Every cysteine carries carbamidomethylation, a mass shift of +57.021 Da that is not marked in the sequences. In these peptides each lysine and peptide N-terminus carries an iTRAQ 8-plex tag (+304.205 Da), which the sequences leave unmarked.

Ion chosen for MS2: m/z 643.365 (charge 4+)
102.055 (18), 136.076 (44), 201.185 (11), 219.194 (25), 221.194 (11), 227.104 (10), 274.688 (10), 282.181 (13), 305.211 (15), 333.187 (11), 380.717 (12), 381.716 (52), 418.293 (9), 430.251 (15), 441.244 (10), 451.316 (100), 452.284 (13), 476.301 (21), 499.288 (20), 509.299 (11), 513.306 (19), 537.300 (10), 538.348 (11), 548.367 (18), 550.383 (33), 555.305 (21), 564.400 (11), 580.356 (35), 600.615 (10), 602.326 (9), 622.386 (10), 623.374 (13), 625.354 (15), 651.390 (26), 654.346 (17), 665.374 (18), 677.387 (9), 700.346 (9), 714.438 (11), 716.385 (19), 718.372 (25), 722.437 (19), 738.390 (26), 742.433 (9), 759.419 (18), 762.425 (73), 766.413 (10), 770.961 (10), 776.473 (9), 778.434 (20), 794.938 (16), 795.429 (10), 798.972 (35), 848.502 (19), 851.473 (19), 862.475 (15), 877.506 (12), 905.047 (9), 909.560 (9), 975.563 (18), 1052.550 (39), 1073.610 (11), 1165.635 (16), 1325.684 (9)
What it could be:
- FGPATVAETFPLAIEAAEK	0.99
Monoisotopic mass: 2569.4253 Da
Backbone bonds with an ion: 11 of 18
Protein: DNA polymerase (PHATRDRAFT_54677, B7G220)
Residues the ladder does not order: P3-A4, A7-F10, P11-I14
Interpreted peaks: 451.316 (y1), 580.356 (y2), 651.390 (y3), 778.434 (b5), 722.437 (y4), 851.473 (y5), 102.055 (imm(E)), 305.211 (intact tag), 623.374 (y9++), 452.284 (b1), 282.181 (PLA internal), 877.506 (b6), 509.299 (b2), 1325.684 (b10), 677.387 (b4)

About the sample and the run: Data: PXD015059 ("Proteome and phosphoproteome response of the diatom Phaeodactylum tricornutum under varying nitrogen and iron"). The analysed material came from Phaeodactylum tricornutum. Digested with trypsin. The data come from LTQ Orbitrap Velos.